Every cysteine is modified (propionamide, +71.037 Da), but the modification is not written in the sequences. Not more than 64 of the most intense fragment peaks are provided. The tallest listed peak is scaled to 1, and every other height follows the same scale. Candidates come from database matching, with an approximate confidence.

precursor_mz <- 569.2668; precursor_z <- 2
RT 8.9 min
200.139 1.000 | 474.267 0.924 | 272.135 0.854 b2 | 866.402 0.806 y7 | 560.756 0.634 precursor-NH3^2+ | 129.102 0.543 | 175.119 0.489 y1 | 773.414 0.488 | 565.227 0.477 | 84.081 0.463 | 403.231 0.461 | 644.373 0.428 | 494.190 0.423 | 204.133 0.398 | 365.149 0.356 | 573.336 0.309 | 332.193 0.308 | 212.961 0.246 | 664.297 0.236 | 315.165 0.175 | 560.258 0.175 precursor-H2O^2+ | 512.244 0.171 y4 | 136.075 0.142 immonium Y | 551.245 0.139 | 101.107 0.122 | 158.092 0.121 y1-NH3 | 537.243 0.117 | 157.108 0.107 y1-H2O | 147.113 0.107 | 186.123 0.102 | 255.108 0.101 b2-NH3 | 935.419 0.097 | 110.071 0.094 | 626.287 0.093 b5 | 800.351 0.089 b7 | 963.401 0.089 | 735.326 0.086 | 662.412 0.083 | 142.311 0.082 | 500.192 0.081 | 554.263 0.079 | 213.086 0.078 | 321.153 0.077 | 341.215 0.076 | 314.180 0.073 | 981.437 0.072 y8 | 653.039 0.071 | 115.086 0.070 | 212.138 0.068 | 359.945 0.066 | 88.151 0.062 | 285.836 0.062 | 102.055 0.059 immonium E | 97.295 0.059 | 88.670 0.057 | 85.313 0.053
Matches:
1) RDPQESSYR	99%
Calculated monoisotopic mass: 1136.5210 Da
Error: -1.8 ppm
Bonds covered: 5 of 8
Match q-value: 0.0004
Protein: LIM and SH3 domain protein 1 (LASP1, Q3B7M5)
Protein positions: 144-152
Species: Bos taurus
Measured neutral mass: 1136.519 Da

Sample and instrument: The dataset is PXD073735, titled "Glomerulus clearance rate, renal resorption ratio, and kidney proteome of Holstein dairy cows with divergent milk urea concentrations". The sample derives from Bos taurus. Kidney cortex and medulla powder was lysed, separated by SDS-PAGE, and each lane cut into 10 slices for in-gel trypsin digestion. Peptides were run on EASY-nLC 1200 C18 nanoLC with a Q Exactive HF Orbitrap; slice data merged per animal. Sample conditions: strain: German Holstein; material: kidney cortex and medulla; medium: total mixed ration, 15% crude protein. Cleaved with trypsin. Spectra were acquired on Q Exactive HF.